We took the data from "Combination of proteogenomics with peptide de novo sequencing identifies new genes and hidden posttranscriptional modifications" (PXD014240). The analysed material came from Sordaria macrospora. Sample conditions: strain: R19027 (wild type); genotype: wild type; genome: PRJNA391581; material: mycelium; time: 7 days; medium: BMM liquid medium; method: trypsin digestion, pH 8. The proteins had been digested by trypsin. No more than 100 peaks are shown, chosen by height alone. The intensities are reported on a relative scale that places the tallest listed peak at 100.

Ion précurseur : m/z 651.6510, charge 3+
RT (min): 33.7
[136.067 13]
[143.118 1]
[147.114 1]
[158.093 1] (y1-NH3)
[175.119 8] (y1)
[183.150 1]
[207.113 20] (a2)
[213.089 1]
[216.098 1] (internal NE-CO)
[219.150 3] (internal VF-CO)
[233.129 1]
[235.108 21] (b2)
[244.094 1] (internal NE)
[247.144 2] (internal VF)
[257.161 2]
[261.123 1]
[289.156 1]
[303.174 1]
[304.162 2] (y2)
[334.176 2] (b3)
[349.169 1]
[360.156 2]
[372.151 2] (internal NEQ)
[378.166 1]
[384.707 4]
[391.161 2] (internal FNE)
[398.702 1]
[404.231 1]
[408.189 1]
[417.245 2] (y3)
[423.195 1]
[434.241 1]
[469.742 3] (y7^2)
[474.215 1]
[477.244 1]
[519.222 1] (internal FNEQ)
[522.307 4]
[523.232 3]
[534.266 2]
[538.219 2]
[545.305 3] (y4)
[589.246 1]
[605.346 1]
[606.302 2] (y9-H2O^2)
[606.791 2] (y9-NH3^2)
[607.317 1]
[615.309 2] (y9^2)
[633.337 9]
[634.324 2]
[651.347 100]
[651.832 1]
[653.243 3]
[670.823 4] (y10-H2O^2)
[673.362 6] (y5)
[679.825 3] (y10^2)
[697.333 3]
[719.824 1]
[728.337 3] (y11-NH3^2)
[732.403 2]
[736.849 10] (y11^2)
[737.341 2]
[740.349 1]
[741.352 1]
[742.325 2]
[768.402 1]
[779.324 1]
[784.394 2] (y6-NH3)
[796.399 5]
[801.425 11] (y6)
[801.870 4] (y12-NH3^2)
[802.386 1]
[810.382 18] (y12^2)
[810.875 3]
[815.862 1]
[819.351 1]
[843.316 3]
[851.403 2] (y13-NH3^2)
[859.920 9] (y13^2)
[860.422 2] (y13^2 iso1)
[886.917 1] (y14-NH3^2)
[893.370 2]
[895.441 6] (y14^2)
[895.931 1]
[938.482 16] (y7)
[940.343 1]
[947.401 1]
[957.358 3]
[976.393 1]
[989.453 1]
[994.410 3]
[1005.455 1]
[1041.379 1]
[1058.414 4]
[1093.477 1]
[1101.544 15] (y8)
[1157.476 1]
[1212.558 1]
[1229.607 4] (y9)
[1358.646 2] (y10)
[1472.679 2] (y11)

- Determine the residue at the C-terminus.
  Residue: arginine (R).

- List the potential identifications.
  YAVFNEQYHQQQLER
Confidence: 0.90

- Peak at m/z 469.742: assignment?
  m/z 469.742 corresponds to y7^2, i.e. the last 7 residues (HQQQLER), charge 2+.